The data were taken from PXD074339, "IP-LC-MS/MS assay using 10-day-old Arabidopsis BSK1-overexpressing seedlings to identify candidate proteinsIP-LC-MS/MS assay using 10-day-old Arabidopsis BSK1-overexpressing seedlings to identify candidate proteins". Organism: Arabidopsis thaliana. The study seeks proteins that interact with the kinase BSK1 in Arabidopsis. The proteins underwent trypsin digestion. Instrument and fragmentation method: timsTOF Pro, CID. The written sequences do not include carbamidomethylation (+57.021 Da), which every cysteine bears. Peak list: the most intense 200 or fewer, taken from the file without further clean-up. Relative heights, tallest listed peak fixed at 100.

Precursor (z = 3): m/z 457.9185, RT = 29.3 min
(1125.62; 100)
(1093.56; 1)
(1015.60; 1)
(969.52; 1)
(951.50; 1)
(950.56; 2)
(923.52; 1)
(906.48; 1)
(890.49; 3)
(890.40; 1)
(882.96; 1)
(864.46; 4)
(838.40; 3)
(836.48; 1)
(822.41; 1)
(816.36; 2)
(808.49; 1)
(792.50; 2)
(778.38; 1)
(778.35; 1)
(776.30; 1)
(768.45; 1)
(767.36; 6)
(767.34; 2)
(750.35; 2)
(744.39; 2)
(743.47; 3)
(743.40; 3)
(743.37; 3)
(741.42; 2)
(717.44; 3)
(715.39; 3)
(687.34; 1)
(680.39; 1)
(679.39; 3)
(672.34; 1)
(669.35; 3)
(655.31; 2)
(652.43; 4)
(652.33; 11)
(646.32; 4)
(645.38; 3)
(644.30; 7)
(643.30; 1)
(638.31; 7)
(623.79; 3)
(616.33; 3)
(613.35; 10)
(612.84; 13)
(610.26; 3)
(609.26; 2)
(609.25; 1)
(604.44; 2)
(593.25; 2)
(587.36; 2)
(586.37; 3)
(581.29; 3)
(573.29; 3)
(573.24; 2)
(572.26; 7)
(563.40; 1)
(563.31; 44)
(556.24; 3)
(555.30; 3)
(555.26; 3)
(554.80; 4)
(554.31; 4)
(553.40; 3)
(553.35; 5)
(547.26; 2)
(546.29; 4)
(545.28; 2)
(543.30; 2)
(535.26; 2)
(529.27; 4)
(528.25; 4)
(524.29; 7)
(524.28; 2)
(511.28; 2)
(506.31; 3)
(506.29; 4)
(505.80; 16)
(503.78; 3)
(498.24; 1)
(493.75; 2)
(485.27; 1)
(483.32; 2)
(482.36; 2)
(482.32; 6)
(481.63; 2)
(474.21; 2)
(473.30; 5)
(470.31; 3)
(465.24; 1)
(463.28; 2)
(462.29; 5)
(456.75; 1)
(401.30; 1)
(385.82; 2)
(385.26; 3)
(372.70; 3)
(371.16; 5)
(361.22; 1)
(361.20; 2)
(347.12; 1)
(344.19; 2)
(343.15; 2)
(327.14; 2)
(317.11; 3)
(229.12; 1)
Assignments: y3+ at 385.26 | y9++ at 505.80 | y5+ at 553.35 | y10-H2O++ at 554.31 | y10-NH3++ at 554.80 | y10-NH3++ isotope at 555.30 | y10++ at 563.31 | y11++ at 612.84 | y10+ at 1125.62
Candidate sequences:
1. FVDSDRVAPPIR	0.90
Matched intensity: 42% | Cleavages seen: 5 of 11 | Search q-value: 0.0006 | Measured neutral mass: 1370.734 Da